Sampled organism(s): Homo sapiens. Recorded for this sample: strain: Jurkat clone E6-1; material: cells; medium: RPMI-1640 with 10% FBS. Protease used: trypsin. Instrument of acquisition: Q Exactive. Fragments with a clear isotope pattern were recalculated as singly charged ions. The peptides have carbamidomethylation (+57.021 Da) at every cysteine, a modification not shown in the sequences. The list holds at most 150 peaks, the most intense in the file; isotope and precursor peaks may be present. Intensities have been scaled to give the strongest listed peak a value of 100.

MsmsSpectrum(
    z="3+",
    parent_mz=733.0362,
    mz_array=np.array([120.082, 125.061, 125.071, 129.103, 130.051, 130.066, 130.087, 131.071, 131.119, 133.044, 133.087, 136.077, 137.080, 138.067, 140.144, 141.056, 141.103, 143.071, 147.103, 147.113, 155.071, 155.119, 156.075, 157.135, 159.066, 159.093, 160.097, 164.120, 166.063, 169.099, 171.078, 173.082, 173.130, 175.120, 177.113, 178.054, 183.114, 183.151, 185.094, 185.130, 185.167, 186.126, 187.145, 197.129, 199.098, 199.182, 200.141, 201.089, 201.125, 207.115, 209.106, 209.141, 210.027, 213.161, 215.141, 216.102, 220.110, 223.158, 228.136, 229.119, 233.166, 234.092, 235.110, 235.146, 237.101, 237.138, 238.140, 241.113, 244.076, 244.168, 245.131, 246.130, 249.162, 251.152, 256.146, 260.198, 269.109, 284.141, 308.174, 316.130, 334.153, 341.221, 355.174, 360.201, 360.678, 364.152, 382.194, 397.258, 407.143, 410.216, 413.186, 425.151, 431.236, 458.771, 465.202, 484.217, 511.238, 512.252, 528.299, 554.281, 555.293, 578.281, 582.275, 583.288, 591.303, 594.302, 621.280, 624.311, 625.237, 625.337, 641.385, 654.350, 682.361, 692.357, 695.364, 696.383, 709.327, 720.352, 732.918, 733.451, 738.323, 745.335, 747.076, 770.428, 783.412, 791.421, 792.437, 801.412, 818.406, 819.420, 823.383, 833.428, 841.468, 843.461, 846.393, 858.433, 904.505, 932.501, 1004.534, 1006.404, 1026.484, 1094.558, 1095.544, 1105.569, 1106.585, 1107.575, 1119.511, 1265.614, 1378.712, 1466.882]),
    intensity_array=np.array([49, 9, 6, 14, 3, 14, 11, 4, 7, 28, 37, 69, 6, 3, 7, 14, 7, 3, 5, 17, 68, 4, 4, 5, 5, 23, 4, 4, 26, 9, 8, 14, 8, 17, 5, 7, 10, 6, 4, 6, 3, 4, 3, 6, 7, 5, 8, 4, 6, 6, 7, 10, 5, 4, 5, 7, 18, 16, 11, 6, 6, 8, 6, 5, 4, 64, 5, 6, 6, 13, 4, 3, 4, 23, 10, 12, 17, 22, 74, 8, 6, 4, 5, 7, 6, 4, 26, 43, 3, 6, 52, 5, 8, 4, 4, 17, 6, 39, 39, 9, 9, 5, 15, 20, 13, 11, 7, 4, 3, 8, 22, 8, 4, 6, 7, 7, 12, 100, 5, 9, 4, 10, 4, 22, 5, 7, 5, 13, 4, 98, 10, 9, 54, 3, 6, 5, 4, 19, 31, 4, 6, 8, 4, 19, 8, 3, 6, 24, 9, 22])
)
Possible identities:
  VHAPWEVLCTYAEIMHIK (99%)
Modified residues: only the fixed ones
Molecular formula: C101H153N25O26S2
Monoisotopic mass: 2196.0860 Da
Mass error: +0.3 ppm
Protein match: Anoctamin-6 (ANO6, Q4KMQ2)
Position in protein: 126-143
Protein's organism: Homo sapiens
Annotation:
mz,ion
129.103,y(1)-H2O
130.087,y(1)-NH3
133.044,Imm-C(cam)
136.077,Imm-Y
137.080,Imm-Y iso1
141.103,int AP-CO
147.113,y(1)
159.093,Imm-W
160.097,Imm-W iso1
169.099,int AP
185.167,int VL-CO
201.089,int AE
201.125,int EV-CO
207.115,int YA-CO
209.106,int HA
209.141,a(2)
213.161,int VL
223.158,int HI-CO
229.119,int EV
235.110,int YA
237.138,b(2)
238.140,b(2) iso1
241.113,int MH-CO
245.131,int IM
251.152,int HI
256.146,int PW-CO
260.198,y(2)
269.109,int MH
284.141,int PW
308.174,b(3)
316.130,int WE
360.678,b(6)++
364.152,int YAE
382.194,int IMH
397.258,y(3)
407.143,int CTY-H2O
410.216,b(7)++
413.186,int PWE
425.151,int CTY
465.202,int TYAE
511.238,int EIMH
512.252,int PWEV
528.299,y(4)
591.303,b(5)
624.311,y(10)-H2O++
625.337,int PWEVL
641.385,y(5)
692.357,a(6)
720.352,b(6)
770.428,y(6)
791.421,a(7)
801.412,b(7)-H2O
819.420,b(7)
841.468,y(7)
904.505,a(8)
932.501,b(8)
1004.534,y(8)
1105.569,y(9)
1265.614,y(10)
1378.712,y(11)